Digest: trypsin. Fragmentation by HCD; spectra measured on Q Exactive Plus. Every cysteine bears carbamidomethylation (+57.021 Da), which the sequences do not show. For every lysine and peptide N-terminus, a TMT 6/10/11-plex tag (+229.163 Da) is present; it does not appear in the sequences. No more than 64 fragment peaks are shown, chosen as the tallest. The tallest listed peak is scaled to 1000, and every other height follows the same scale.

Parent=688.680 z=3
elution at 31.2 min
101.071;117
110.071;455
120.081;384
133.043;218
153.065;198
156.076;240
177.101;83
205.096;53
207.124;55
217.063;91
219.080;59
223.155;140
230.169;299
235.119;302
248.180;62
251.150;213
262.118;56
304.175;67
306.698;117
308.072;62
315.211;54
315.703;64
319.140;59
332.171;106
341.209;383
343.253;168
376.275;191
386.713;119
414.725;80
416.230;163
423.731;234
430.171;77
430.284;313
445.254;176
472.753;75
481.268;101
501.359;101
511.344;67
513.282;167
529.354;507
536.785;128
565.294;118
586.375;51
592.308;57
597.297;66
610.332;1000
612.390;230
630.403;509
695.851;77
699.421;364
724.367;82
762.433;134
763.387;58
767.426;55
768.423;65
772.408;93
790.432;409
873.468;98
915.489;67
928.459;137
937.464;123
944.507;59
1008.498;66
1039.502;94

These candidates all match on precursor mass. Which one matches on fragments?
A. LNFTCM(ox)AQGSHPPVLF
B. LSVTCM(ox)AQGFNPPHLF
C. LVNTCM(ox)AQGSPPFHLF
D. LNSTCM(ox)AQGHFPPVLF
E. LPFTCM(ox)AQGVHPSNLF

B fits best.

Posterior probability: 99%
Assignments:
- Imm-Q, 101.071
- Imm-H, 110.071
- Imm-F, 120.081
- Imm-C(cam), 133.043
- internal GF-CO, 177.101
- internal GF, 205.096
- internal PH-CO, 207.124
- internal M(ox)A, 219.080
- internal HL-CO, 223.155
- whole tag, 230.169
- internal PH, 235.119
- internal HL, 251.150
- internal FN, 262.118
- internal CM(ox), 308.072
- internal GFN, 319.140
- internal PPH, 332.171
- b1, 343.253
- y3, 416.230
- b2, 430.284
- internal PPHL, 445.254
- a3, 501.359
- b3-H2O, 511.344
- y4, 513.282
- b3, 529.354
- y5, 610.332
- b4-H2O, 612.390
- b4, 630.403
- y6, 724.367
- a5, 762.433
- b5-H2O, 772.408
- b5, 790.432
- b6-CH4SO, 873.468
- y8, 928.459
- b6, 937.464
- b7-CH4SO, 944.507
- b7, 1008.498
- y9-NH3, 1039.502